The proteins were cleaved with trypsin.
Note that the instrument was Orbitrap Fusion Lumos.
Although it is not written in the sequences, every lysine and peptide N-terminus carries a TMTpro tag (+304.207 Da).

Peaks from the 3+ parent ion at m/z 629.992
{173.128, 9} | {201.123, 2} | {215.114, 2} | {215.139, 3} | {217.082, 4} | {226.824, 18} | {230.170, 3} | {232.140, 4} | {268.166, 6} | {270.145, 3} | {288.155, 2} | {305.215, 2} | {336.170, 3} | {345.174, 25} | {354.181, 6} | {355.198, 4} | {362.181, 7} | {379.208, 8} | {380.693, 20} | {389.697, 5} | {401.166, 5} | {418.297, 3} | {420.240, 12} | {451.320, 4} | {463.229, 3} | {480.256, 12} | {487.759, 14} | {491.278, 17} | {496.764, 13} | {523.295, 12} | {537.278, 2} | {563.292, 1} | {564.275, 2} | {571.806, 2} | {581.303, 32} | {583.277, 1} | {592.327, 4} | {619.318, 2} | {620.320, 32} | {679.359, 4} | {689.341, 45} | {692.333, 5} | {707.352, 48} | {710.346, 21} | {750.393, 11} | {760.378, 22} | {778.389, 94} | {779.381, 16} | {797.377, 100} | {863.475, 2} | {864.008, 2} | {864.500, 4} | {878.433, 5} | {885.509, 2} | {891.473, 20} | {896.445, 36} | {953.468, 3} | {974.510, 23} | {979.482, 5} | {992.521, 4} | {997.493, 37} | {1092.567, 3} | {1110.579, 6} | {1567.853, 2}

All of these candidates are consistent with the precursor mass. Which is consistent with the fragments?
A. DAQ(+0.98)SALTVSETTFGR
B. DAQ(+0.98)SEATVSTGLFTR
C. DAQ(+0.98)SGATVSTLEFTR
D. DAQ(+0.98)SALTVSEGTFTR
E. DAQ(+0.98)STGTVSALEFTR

Answer: A, DAQ(+0.98)SALTVSETTFGR. The b and y ion matches total 16 for A, 4 for B, 4 for C, 13 for D and 4 for E.

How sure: 99%
Annotation:
  173.128 internal-TV-CO
  201.123 internal-TV
  215.114 y2-NH3
  215.139 internal-LT
  217.082 internal-Q(+0.98)S
  232.140 y2
  270.145 internal-TVS-H2O
  288.155 internal-TVS
  305.215 tag ion
  362.181 y3-NH3
  379.208 y3
  420.240 b1
  463.229 y4-NH3
  480.256 y4
  491.278 b2
  563.292 y5-H2O
  564.275 y5-NH3
  581.303 y5
  592.327 a3
  620.320 b3
  679.359 a4
  689.341 b4-H2O
  692.333 y6-H2O
  707.352 b4
  710.346 y6
  750.393 a5
  760.378 b5-H2O
  778.389 b5
  797.377 y7
  863.475 a6
  878.433 y8-H2O
  891.473 b6
  896.445 y8
  974.510 b7-H2O
  979.482 y9-H2O
  992.521 b7
  997.493 y9
  1092.567 y10-H2O
  1110.579 y10